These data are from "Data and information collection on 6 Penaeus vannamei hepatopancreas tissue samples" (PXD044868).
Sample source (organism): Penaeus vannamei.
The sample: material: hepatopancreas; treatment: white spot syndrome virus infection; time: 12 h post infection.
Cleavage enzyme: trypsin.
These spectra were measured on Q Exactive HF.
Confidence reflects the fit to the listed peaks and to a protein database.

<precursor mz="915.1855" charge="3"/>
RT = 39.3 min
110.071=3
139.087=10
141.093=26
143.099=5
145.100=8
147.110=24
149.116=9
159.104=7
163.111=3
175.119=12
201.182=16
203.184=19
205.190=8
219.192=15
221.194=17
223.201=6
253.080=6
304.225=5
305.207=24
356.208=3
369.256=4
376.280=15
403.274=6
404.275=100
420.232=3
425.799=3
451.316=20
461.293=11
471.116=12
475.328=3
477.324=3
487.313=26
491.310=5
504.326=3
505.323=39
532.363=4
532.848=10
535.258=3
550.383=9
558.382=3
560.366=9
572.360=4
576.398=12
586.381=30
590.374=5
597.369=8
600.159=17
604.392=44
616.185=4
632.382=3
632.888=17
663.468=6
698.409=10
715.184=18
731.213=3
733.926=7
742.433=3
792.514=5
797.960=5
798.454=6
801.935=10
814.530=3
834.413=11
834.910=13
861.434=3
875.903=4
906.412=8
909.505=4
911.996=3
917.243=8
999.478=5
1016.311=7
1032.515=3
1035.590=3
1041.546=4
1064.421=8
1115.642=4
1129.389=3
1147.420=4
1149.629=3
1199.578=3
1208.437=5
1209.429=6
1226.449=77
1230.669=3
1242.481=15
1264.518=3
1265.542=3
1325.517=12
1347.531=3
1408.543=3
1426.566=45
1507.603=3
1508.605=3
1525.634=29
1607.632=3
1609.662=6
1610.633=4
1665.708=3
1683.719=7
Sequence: [iTRAQ8plex]-K[iTRAQ8plex]LVDEAMAQNNEELVK[iTRAQ8plex]
Match probability: 0.90
Not ruled out: none in contention
Chemical formula: C98[13C]21H203N30[15N]3O37S
Precursor mass error: -0.3 ppm
Backbone bonds with an ion: 15 of 15
Protein: serine--tRNA ligase (C7M84_022485, A0A423U6I5)
Organism: Penaeus vannamei
Neutral mass: 2742.535 Da
Order not shown by the fragments: none
Assignments: 451.32 y1 | 550.38 y2 | 663.47 y3 | 792.51 y4 | 1035.59 y6 | 1149.63 y7 | 369.26 b1²⁺ | 425.80 b2²⁺ | 475.33 b3²⁺ | 532.85 b4²⁺ | 597.37 b5²⁺ | 632.89 b6²⁺ | 698.41 b7²⁺ | 733.93 b8²⁺ | 797.96 b9²⁺ | 912.00 b11²⁺ | 1032.52 b13-NH3²⁺ | 909.51 prec-NH3³⁺